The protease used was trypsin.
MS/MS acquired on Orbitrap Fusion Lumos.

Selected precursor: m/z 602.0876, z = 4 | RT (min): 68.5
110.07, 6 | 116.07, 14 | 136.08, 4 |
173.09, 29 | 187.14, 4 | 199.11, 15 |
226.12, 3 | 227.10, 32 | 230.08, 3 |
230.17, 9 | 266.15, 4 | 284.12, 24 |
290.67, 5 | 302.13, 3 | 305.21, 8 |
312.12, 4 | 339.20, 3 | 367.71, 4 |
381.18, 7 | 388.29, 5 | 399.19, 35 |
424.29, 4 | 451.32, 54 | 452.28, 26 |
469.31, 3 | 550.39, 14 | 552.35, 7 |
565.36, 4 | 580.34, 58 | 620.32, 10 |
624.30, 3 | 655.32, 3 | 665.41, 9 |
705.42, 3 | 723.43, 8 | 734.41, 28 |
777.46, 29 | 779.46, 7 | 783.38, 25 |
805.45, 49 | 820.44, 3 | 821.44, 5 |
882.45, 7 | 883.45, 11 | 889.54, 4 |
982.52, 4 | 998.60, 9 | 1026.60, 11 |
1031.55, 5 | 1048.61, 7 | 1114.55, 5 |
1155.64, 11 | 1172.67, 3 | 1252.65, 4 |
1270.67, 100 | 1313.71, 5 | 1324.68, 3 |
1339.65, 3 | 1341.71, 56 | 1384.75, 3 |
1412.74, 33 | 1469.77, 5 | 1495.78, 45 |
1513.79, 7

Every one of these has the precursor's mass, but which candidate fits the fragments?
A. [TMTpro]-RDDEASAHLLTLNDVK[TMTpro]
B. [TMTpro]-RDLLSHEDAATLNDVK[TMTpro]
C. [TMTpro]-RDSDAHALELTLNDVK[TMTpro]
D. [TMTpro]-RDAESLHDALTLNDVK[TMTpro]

[TMTpro]-RDLLSHEDAATLNDVK[TMTpro], choice B. Matched ions (b and y): 6 for A, 11 for B, 6 for C and 6 for D.

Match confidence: very strong, 99%
Interpreted peaks: 110.07 immonium H; 305.21 whole tag; 451.32 y1; 550.39 y2; 665.41 y3; 779.46 y4; 889.54 b5; 998.60 a6; 1026.60 b6; 1155.64 b7; 1252.65 b8-H2O; 1270.67 b8; 1313.71 a9; 1324.68 b9-NH3; 1341.71 b9; 1384.75 a10; 1412.74 b10; 1495.78 b11-H2O; 1513.79 b11
Looks chimeric with: [TMTpro]-EGEYVVVGTNK[TMTpro]/3 at m/z 601.68, with 565.36 y2; 620.32 b3; 723.43 y4; 783.38 b4; 882.45 b5